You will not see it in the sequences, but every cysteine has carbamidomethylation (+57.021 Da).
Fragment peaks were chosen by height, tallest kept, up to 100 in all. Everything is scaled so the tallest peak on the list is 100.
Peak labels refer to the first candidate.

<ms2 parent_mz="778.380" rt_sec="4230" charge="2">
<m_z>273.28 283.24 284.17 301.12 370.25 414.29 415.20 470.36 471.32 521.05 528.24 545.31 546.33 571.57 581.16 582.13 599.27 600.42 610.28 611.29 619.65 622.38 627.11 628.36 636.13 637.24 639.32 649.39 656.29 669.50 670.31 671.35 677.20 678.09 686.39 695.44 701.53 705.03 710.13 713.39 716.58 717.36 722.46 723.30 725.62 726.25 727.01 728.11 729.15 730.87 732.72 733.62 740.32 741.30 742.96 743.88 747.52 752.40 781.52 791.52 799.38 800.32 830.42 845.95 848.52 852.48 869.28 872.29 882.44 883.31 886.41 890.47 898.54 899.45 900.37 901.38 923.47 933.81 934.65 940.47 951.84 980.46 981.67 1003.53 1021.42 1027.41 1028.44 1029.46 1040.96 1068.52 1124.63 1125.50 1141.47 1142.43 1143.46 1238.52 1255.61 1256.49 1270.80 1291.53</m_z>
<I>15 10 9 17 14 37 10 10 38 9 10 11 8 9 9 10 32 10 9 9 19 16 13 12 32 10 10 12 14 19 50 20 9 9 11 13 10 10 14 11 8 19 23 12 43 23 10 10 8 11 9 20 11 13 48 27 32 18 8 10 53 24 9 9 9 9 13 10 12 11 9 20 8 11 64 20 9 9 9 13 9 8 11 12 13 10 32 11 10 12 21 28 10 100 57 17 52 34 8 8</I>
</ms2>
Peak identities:
mz,ion
301.12,b2
370.25,y3
414.29,b3
415.20,b3 13C
471.32,y4
528.24,b4
599.27,y5
600.42,y5 13C
639.32,b5-17
656.29,b5
670.31,y6
671.35,y6 13C
740.32,b6-17
799.38,y7
800.32,y7 13C
882.44,y8-18
886.41,b7
900.37,y8
901.38,y8 13C
1028.44,y9
1029.46,y9 13C
1125.50,y10-17
1142.43,y10
1143.46,y10 13C
1238.52,y11-17
1255.61,y11
1256.49,y11 13C
Best match: NWINQTEAQTGQR[+10.0083] (prob. 99%)
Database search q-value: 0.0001
From protein: Ras GTPase-activating-like protein IQGAP3 (IQGAP3, Q86VI3)
Order taken from the database: N1-W2, G11-R13

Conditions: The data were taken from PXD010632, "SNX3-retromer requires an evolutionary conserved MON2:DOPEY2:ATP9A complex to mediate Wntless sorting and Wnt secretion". Organism: Homo sapiens. Proteins were subjected to digestion with trypsin. Fragmentation by CID; spectra measured on LTQ Orbitrap Velos. Expect fragment mass errors of up to 0.5 m/z.